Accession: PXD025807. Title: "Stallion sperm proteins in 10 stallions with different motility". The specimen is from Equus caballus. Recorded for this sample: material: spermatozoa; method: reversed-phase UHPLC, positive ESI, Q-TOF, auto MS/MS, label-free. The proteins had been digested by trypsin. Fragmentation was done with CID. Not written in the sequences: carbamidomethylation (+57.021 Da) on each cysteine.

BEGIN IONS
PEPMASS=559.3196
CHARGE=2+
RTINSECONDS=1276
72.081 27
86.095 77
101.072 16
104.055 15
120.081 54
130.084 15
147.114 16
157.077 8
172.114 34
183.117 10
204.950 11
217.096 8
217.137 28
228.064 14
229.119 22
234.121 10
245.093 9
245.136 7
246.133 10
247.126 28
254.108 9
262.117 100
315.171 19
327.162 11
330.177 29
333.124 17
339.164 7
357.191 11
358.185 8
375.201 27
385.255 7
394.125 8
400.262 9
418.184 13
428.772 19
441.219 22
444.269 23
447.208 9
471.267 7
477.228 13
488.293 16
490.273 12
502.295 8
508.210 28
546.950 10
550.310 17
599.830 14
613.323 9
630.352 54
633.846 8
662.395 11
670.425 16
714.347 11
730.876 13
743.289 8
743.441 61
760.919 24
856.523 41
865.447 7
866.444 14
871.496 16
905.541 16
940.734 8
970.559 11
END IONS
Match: FNLLQNQLK - 0.99
Modified residues: none
Elemental formula: C51H84N14O14
Intensity explained: 47%
Backbone bonds with an ion: 6 of 8
From protein: F-actin-capping protein subunit alpha (LOC111773936, A0A3Q2HB92)
Position in protein: 94-102
Neutral mass: 1116.625 Da
Ion assignments: b2 at 262.117, imm(L/I) at 86.095, y6 at 743.441, imm(F) at 120.081, y5 at 630.352, y7 at 856.523, b3 at 375.201, y7²⁺ at 428.772, parent-H2O²⁺ at 550.310, imm(Q) at 101.072, y1 at 147.114, b4 at 488.293, y1-NH3 at 130.084, b3-H2O at 357.191, y8 at 970.559, a2 at 234.121, y5-NH3 at 613.323, b2-NH3 at 245.093, y4 at 502.295, b4-NH3 at 471.267